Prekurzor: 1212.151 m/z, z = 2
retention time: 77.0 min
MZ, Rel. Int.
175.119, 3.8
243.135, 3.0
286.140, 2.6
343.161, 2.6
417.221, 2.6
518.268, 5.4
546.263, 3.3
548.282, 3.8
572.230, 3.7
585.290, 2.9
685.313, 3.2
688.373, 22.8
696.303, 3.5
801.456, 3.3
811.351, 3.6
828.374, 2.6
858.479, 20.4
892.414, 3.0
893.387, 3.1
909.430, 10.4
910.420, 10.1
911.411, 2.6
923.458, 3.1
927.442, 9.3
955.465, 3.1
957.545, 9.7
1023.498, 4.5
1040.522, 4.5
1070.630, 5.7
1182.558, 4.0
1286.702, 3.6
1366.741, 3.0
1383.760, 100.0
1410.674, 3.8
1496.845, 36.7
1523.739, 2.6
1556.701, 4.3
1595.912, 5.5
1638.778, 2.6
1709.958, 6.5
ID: ELLDNENVLPSEIVGIGITNQR
Probability correct: 0.90
Monoisotopic mass: 2422.2704 Da
Cleavages seen: 15 of 21
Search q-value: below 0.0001
Precursor neutral mass: 2422.287 Da
Explained peaks:
- y1, 175.119
- b2, 243.135
- internal LDN, 343.161
- y3, 417.221
- y4, 518.268
- b5, 585.290
- y6, 688.373
- y7, 801.456
- b7-NH3, 811.351
- b7, 828.374
- y8, 858.479
- b8-H2O, 909.430
- b8-NH3, 910.420
- b8, 927.442
- y9, 957.545
- b9-NH3, 1023.498
- b9, 1040.522
- y10, 1070.630
- y12, 1286.702
- y13-NH3, 1366.741
- y13, 1383.760
- y14, 1496.845
- y15, 1595.912
- y16, 1709.958

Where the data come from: This one is from Maribacter sp. MAR_2009_72. Sample conditions: strain: MAR_2009_72 (DSM 29384); material: cells; medium: HaHa_100V with 0.3 g/L casamino acids; treatment: galactose; dose: 2 g/L; time: harvest at OD600 0.25. Protein digestion was performed with trypsin. The fragmentation method was HCD, and the measurements were made on Q Exactive HF.